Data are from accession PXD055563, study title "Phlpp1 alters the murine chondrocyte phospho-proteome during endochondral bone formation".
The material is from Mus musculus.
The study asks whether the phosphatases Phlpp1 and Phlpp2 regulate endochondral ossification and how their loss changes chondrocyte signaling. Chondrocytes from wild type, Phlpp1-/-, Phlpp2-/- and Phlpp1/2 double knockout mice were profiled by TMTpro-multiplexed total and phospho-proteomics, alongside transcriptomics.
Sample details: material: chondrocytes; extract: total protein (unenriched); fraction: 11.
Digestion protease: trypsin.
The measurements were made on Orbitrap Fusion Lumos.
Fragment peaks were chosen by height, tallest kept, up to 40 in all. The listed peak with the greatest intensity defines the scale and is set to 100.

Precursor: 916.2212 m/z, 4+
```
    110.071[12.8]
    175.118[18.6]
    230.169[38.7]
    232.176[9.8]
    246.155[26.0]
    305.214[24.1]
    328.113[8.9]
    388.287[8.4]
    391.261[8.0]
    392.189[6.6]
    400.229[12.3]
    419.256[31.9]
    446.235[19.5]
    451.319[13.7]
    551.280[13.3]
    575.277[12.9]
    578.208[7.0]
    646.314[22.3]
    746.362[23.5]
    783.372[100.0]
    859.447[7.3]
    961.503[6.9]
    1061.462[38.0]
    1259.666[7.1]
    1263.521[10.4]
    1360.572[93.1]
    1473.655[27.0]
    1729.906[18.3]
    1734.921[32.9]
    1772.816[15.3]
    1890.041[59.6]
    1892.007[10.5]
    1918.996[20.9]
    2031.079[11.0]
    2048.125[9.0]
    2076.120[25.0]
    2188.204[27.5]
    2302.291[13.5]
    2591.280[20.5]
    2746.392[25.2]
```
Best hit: [TMTpro]-MDK[TMTpro]EETK[TMTpro]DWILPSDYDHAEAEAR, probability 99%
Molecular formula: C142[13C]21H252N34[15N]6O52S; Calculated mass: 3660.8552 Da; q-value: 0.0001; Protein's organism: Mus musculus; Stretches of unproven order: M1-D2, K3-D8, S13-D14, Y15-D16, A20-E21
Peak labels:
y7: 783.372
y12: 1360.572
b8: 1890.041
y9: 1061.462
y13: 1473.655
y2: 246.155
b9: 2076.120
intact tag: 305.214
y6: 646.314
y4: 446.235
y1: 175.118
y15: 1772.816
b11: 2302.291
b2: 551.280
y5: 575.277
imm(H): 110.071
y11: 1263.521
a9: 2048.125
internal-PSDYD: 578.208
y7++: 392.189